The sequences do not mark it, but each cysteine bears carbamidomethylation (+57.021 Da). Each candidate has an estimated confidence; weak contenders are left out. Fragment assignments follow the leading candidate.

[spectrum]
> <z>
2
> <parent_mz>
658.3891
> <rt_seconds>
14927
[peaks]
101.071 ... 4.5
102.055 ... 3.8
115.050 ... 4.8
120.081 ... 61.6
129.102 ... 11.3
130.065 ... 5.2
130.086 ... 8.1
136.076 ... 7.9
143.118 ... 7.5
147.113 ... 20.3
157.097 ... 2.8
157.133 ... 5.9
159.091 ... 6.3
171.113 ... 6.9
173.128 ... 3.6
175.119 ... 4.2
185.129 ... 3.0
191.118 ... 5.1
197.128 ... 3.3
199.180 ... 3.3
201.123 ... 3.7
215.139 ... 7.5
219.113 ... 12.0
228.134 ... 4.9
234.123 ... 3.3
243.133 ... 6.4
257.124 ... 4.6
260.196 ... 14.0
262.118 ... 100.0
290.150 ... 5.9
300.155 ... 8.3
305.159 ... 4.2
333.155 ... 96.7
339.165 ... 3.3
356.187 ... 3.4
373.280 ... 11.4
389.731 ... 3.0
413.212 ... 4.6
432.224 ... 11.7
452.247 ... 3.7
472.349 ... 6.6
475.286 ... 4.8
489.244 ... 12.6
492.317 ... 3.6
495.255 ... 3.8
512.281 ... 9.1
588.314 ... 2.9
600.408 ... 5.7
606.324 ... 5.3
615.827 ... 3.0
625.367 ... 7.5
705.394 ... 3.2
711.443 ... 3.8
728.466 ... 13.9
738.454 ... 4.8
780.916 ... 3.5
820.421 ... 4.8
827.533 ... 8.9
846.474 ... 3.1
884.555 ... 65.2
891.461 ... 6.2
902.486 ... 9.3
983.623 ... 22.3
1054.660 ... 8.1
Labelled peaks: 147.113 y1 +K; 260.196 y2 +L; 373.280 y3 +L; 472.349 y4 +V; 600.408 y5 +Q; 728.466 y6 +Q; 827.533 y7 +V; 884.555 y8 +G; 983.623 y9 +V; 492.317 y9²⁺; 1054.660 y10 +A; 115.050 b1 +[Carbamyl]-A; 262.118 b2 +F; 333.155 b3 +A; 432.224 b4 +V; 489.244 b5 +G; 588.314 b6 +V; 129.102 y1-H2O; 130.086 y1-NH3; 711.443 y6-NH3; 234.123 a2; 305.159 a3; 143.118 internal-AV-CO; 157.097 internal-VG; 171.113 internal-AV; 191.118 internal-FA-CO; 219.113 internal-FA; 228.134 internal-VQ; 257.124 internal-QQ; 413.212 internal-GVQQ; 101.071 immonium Q; 120.081 immonium F
First choice: [Carbamyl]-AFAVGVQQVLLK
Match probability: 99%
Next best: none in contention
Mods: carbamylation on the N-terminus
Molecular formula: C61H102N16O16
Calculated monoisotopic mass: 1314.7660 Da
Explained intensity: 78%
Bonds covered: 11 of 11
Protein: Importin-7 (IPO7, O95373)
Location: 295-306
Species: Homo sapiens
Residues whose order the peaks leave open: none

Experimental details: The sample was taken from Homo sapiens. Sample details: material: cell line; strain: TYKNUCP. Proteolysis: trypsin. The peptide ions were fragmented by HCD.